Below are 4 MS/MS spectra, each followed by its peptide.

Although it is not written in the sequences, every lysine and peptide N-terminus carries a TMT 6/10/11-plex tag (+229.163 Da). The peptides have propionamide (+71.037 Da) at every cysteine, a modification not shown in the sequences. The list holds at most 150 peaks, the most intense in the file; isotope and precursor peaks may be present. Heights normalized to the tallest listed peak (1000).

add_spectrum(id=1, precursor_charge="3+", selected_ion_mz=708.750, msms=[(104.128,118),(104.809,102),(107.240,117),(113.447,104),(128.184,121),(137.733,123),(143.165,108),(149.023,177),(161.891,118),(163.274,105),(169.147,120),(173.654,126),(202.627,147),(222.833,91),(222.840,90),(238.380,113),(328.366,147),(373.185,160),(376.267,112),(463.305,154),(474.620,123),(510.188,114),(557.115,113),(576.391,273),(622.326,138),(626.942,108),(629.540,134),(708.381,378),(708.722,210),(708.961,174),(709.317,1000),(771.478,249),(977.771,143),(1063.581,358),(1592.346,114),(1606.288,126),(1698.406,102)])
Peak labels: 463.305 = y2 +SK | 576.391 = y3 +L | 771.478 = b5 | 1063.581 = b7 +YE | 373.185 = PFQ internal
Sequence: LSEVIYEPFQLLSK
Confidence: very likely, 90%
Residues the ladder does not order: L1-I5, Y6-E7, P8-L11, S13-K14

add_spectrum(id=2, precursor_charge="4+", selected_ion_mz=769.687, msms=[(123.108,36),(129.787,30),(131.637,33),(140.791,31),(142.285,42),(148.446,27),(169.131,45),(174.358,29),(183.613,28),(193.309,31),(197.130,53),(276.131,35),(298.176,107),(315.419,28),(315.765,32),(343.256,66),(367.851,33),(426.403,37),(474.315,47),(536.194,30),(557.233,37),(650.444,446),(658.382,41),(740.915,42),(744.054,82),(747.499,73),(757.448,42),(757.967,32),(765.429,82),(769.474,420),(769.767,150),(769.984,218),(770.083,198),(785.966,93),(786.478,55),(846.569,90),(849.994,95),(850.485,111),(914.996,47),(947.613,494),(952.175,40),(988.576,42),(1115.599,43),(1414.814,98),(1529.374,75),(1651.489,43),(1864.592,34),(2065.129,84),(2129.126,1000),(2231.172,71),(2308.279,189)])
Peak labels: 658.382 = y11(2+) | 1414.814 = y12 +V | 757.448 = y13(2+) +V | 785.966 = y14(2+) +G | 849.994 = y16(2+) +GA | 2129.126 = y20 | 1115.599 = y21(2+) +T | 744.054 = y21(3+) | 343.256 = b1 +L | 650.444 = b4 +PPL | 747.499 = b5 +P | 846.569 = b6 +V | 947.613 = b7 +T | 786.478 = y5-NH3 | 2065.129 = y20-CH4SO | 765.429 = p-NH3(4+) | 197.130 = PV internal | 298.176 = PVT internal
Sequence: LPPLPVTPGM(+15.99)EGAGVVVAVGEGVGDRK
Confidence: very likely, 90%
Residues the ladder does not order: P2-L4, P8-E11, G12-A13, V17-K27

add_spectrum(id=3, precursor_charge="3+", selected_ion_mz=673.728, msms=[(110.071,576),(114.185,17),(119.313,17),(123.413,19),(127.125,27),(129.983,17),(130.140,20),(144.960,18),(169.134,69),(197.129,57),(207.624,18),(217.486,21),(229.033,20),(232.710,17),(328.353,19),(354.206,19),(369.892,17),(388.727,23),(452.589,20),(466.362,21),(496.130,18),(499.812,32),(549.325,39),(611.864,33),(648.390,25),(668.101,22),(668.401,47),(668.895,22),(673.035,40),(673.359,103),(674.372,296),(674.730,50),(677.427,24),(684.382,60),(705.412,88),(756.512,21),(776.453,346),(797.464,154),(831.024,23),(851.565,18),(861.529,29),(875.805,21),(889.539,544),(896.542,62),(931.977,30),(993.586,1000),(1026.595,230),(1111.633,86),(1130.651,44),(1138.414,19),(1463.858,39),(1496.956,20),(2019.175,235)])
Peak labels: 684.382 = y6 | 797.464 = y7 +I | 896.542 = y8 +V | 993.586 = y9 +P | 1130.651 = y10 +H | 549.325 = b3 +GYV | 648.390 = b4 +V | 705.412 = b5 +G | 776.453 = b6 +A | 889.539 = b7 +I | 1026.595 = b8 +H | 611.864 = b10(2+) +PV | 668.401 = b11(2+) +I | 1463.858 = b12 +Q | 2019.175 = p | 169.134 = PV-CO internal | 197.129 = PV internal | 110.071 = H immonium | 127.125 = tag reporter | 130.140 = tag reporter
Sequence: GYVVGAIHPVIQPVGQR
Confidence: near certain, 99%
Residues the ladder does not order: G1-V3, P13-R17

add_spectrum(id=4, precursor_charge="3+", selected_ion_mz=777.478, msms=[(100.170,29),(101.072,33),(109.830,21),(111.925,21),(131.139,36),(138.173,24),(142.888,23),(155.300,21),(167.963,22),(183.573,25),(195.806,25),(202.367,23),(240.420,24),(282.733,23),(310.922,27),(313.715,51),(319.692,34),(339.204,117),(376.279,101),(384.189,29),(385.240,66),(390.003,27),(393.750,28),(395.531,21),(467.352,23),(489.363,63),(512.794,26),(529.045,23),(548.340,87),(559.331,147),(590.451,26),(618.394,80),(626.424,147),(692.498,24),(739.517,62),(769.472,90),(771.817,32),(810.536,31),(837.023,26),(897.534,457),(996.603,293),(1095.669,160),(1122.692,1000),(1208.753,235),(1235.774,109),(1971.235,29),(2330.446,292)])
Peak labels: 376.279 = y1 +K | 489.363 = y2 +L | 626.424 = y3 +H | 313.715 = y3(2+) | 739.517 = y4 +L | 810.536 = y5 +A | 1122.692 = y8 +PNT | 1235.774 = y9 +L | 618.394 = y9(2+) | 559.331 = b3 +DIT | 769.472 = b5 +PL | 897.534 = b6 +Q | 996.603 = b7 +V | 1095.669 = b8 +V | 1208.753 = b9 +L | 771.817 = p-NH3(3+) | 2330.446 = p | 339.204 = PLQ internal | 384.189 = PNTA internal | 101.072 = Q immonium | 131.139 = tag reporter
Sequence: DITPLQVVLPNTALHLK
Confidence: near certain, 99%
Residues the ladder does not order: D1-T3, P4-L5, P10-T12

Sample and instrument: Source species: Mus musculus. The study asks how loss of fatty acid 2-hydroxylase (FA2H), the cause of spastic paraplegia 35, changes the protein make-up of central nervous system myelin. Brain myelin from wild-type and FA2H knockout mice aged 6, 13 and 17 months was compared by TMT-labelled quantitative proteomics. Myelin purified from brain by sucrose gradient; acetone precipitation, DTT reduction, acrylamide alkylation, trypsin digestion, TMTsixplex labelling, OFFGEL fractionation (12 fractions), StageTip desalting; Easy-nLC C18 60 min gradient, Orbitrap Velos HCD top10. Digestion: trypsin. MS used: LTQ Orbitrap Velos. Charge deconvolution was applied to those fragments whose charge was readable.